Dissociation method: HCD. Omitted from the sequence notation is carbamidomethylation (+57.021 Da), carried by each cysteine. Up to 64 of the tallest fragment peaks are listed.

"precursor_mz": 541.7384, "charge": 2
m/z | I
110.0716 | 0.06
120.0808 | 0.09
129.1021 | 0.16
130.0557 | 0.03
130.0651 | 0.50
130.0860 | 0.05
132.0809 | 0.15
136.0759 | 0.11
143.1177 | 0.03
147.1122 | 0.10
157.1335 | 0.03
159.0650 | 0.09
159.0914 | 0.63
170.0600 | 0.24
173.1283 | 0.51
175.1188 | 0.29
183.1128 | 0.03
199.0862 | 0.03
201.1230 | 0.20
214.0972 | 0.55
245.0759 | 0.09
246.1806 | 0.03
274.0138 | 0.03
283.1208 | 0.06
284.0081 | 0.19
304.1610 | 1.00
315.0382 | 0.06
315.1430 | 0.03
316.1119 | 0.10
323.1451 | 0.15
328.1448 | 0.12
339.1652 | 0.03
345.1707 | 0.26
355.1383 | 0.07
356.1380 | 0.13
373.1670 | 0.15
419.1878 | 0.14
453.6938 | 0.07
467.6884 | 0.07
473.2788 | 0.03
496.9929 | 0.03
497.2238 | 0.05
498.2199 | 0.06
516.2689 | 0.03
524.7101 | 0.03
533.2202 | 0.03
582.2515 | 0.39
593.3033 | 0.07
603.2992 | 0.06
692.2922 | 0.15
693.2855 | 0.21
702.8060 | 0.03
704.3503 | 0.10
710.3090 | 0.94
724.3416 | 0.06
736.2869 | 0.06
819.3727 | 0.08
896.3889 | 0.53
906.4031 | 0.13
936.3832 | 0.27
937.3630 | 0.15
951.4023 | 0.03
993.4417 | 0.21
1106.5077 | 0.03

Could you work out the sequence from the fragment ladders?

The precursor has m/z 541.7384 and charge 2+, which gives a neutral mass of 1081.462 Da.

y-ion ladder, read starting at the C-terminus, from H2O plus a proton (19.018):
y1 175.1188: +156.1010 = R
y2 304.1610: +129.0422 = E
y3 419.1878: +115.0268 = D
y4 582.2515: +163.0637 = Y
y5 710.3090: +128.0575 = Q
y6 896.3889: +186.0799 = W
Last y -> MH+ (whole peptide): 186.08 = W

The matching sequence is WWQYDER, which has a calculated mass of 1081.462 Da.

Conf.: near certain, 99%
Fragment ions:
304.1610: y2
710.3090: y5
159.0914: immonium W
896.3889: y6
582.2515: y4
175.1188: y1
345.1707: a2
693.2855: y5-NH3
692.2922: y5-H2O
373.1670: b2
419.1878: y3
136.0759: immonium Y
245.0759: internal DE
533.2202: p-NH3²⁺
315.1430: internal WQ